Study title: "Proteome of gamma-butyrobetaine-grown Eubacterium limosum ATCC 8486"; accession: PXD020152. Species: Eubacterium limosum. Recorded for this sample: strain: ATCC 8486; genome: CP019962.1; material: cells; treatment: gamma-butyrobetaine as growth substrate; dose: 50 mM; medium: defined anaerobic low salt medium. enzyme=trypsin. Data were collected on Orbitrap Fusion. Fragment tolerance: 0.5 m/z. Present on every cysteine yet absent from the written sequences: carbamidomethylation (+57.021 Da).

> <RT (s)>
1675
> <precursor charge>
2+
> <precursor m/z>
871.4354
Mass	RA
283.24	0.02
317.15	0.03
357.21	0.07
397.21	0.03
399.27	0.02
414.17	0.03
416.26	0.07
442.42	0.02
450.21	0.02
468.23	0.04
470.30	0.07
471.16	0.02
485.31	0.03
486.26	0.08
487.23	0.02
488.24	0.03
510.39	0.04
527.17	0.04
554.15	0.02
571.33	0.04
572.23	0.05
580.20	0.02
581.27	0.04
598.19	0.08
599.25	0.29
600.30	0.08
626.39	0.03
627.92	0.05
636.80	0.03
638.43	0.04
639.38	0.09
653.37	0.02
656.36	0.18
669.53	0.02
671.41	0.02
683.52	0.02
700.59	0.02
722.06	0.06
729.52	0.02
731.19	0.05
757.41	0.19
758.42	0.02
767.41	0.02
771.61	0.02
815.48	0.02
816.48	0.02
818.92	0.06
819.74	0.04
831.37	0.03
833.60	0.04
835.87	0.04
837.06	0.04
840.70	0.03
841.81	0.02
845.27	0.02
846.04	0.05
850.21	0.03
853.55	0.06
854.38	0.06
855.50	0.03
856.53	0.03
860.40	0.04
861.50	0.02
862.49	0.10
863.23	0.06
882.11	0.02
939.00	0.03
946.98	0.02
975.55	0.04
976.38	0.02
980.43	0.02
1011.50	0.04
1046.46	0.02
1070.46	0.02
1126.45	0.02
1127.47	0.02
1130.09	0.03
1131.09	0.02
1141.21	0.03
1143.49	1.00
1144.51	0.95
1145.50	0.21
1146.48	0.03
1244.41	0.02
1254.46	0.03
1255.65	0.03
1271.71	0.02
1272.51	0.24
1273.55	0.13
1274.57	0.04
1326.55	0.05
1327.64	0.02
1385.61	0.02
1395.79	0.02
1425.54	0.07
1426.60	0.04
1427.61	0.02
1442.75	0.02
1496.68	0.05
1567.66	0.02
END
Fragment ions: 317.15: y3, 416.26: y4, 860.40: y8, 975.55: y9, 488.24: y9++, 1046.46: y10, 1143.49: y11, 572.23: y11++, 1272.51: y12, 636.80: y12++, 1442.75: y14, 757.41: y15++, 357.21: b4, 470.30: b5, 599.25: b6, 767.41: b8, 1011.50: b10, 1326.55: b13, 1567.66: b16, 1254.46: y12-H2O, 581.27: b6-H2O, 571.33: a6, 854.38: a9, 862.49: p-H2O++, 471.16: b5 13C, 600.30: b6 13C, 861.50: y8 13C, 976.38: y9 13C, 1255.65: y12-H2O 13C, 1273.55: y12 13C, 1327.64: b13 13C
Interpretation: IDAGLQ(deam)PADEDTVVAAR
Confidence: good, 95%
Alternatives: nothing close
PTMs: deamidation on Q6 | Elemental formula: C73H120N20O29 | Calculated monoisotopic mass: 1740.8530 Da | Matched intensity: 46% | Bond coverage: 12 of 16 | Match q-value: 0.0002 | Measured neutral mass: 1740.856 Da | Stretches of unproven order: I1-D2, D11-V13